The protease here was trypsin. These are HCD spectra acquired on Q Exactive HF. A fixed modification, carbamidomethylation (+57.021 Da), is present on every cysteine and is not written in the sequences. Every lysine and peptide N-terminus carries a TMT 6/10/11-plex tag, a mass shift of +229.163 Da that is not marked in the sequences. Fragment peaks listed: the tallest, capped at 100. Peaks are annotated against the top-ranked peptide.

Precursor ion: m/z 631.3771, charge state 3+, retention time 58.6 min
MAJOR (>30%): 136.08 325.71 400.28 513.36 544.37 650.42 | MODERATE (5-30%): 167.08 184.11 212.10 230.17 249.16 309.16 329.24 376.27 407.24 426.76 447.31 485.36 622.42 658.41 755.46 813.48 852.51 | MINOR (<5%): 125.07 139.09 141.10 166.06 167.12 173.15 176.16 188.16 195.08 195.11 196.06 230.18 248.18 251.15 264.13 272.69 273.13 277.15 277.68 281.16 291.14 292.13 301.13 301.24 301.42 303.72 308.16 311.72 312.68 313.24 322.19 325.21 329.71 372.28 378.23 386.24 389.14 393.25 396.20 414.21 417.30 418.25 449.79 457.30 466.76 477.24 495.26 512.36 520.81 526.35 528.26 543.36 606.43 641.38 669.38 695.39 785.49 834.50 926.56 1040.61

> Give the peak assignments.
- b3, 513.36
- y3, 544.37
- b2, 400.28
- b4, 650.42
- b4++, 325.71
- imm. Y, 136.08
- y1, 376.27
- tag ion, 230.17
- NP internal, 212.10
- y5, 755.46
- y4, 658.41
- a4, 622.42
- NPP internal, 309.16
- y6++, 426.76
- y6, 852.51
- y2, 447.31
- b1, 329.24
- a3, 485.36
- NP-CO internal, 184.11
- b5, 813.48
- b5++, 407.24
- YI-CO internal, 249.16
- a1, 301.24
- y3++, 272.69
- a5, 785.49
- y4-NH3, 641.38
- PP internal, 195.11
- HY internal, 301.13
- a2, 372.28
- HY-CO internal, 273.13
- b7, 1040.61
- y3-H2O, 526.35
- PP-CO internal, 167.12
- AIH internal, 322.19
- y5++, 378.23
- b6, 926.56
- YI internal, 277.15
- IHY internal, 414.21
- IH internal, 251.15
- HYIN internal, 528.26
- y6-NH3++, 418.25
- y4++, 329.71
- b7++, 520.81
- PPNPA internal, 477.24

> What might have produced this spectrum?
VAIHYINPPNPAK, probability 99%